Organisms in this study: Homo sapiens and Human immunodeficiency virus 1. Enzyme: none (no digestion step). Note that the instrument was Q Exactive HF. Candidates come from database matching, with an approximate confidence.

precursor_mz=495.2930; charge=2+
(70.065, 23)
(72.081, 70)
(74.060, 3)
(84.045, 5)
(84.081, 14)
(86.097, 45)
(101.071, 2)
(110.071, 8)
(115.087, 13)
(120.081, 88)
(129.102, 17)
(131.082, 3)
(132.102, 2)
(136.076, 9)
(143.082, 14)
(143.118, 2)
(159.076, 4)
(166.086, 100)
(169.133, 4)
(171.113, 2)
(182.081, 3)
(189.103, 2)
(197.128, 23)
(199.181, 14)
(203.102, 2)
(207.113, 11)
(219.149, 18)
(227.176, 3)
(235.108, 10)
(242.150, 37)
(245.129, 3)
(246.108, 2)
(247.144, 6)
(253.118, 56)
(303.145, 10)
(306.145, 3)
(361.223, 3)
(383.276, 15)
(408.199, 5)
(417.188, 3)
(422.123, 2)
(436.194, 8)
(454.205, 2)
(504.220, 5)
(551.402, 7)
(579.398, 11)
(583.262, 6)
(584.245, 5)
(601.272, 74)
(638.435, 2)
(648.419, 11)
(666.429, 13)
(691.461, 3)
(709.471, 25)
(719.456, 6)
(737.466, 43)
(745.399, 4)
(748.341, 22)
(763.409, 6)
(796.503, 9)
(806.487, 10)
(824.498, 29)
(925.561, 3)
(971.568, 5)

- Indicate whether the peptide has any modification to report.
  No, nothing to report.

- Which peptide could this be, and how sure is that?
  LIRPVSASF, probability 99%

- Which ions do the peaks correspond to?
  166.086 [y1]; 253.118 [y2]; 763.409 [y7]; 227.176 [b2]; 383.276 [b3]; 579.398 [b5]; 666.429 [b6]; 737.466 [b7]; 824.498 [b8]; 235.108 [y2-H2O]; 306.145 [y3-H2O]; 745.399 [y7-H2O]; 648.419 [b6-H2O]; 719.456 [b7-H2O]; 806.487 [b8-H2O]; 199.181 [a2]; 551.402 [a5]; 638.435 [a6]; 709.471 [a7]; 796.503 [a8]; 131.082 [int SA-CO]; 159.076 [int SA]; 169.133 [int PV-CO]; 197.128 [int PV]; 246.108 [int SAS]; 70.065 [imm P]; 72.081 [imm V]; 86.097 [imm L/I]; 120.081 [imm F]
Apparently also in the isolation window: AAVFPSNHF, 2+, precursor 495.25. Ions: 143.082 [b2]; 242.150 [b3]; 303.145 [y2]; 417.188 [y3]; 504.220 [y4]; 601.272 [y5]; 748.341 [y6]